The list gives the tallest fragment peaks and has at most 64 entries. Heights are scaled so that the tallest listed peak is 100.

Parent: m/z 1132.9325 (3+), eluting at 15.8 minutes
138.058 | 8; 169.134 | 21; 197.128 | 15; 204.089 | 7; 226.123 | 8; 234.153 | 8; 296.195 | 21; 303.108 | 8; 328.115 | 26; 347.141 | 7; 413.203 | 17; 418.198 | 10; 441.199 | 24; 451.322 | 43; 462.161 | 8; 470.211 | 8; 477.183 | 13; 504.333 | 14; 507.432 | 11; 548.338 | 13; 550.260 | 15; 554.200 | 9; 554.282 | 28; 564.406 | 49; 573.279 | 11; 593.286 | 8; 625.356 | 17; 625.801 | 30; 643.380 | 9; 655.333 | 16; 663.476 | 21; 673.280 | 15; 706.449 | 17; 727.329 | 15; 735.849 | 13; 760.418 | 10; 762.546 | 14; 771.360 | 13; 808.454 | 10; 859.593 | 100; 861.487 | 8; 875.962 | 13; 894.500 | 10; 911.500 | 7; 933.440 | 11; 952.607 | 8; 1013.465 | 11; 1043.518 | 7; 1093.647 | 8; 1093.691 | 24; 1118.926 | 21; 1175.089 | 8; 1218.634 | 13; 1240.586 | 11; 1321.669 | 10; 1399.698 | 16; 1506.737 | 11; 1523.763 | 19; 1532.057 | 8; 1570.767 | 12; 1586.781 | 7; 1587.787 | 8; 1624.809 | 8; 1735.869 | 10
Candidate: [TMTpro]-SM[Oxidation]GVISDGNSYGVPDDLLYSFPVVIK[TMTpro]
Confidence: probable
Other candidates: nothing close
Modified residues: a TMTpro tag on the N-terminus, oxidation on M2 and a TMTpro tag on K26; Molecular formula: C142[13C]14H244N30[15N]4O47S; Monoisotopic mass: 3395.7820 Da; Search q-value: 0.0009; Source protein: Malate dehydrogenase, cytoplasmic (MDH1, P40925); Precursor neutral mass: 3395.776 Da; Order taken from the database: S1-I5, S6-V13, P14-Y19, S20-F21
Peak annotations: y1 451.32, y2 564.41, y3 663.48, y4 762.55, y5 859.59, y7 1093.69, b5 808.45, b13 1587.79, b13-CH4SO 1523.76, b13-NH3 1570.77, int. PDD 328.12, int. PDDL 441.20, int. PDDLL 554.28

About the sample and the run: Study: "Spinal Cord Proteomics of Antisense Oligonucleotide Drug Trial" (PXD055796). Origin (species): Homo sapiens. The sample: run type: fraction series; material: spinal cord tissue; extract: high-pH reversed-phase peptide fraction; fraction: 06. Protein cleavage by trypsin. Data were collected with HCD fragmentation on Orbitrap Astral.